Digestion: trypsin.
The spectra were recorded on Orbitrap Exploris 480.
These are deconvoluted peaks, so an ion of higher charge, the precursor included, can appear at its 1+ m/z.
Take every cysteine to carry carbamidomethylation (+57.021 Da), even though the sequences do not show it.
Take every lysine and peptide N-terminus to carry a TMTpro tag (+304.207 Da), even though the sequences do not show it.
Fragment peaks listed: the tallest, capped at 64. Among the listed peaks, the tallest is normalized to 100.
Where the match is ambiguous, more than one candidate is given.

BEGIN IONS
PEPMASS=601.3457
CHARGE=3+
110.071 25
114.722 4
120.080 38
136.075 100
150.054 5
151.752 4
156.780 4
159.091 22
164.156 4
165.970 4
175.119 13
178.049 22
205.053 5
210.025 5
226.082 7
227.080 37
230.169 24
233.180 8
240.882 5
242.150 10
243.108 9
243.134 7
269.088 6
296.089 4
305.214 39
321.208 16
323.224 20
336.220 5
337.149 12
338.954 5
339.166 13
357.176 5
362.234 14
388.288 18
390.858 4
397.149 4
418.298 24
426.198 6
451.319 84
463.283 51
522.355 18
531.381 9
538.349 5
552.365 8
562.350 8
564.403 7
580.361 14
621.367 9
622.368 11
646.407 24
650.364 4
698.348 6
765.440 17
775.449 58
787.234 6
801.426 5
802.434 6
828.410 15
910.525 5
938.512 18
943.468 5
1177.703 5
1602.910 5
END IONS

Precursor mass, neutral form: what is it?
The expression (m/z − 1.00728) × 3 evaluates to 1801.015 Da.

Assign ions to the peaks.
[(136.075, "imm Y"), (305.214, "intact tag"), (418.298, "b1"), (451.319, "y1"), (531.381, "b2"), (562.350, "y2-H2O"), (580.361, "y2"), (646.407, "b3"), (765.440, "y4"), (775.449, "b4"), (938.512, "b5")]

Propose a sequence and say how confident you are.
LLDEYVGQEK
Confidence: 0.99
Alternative assignments: nothing close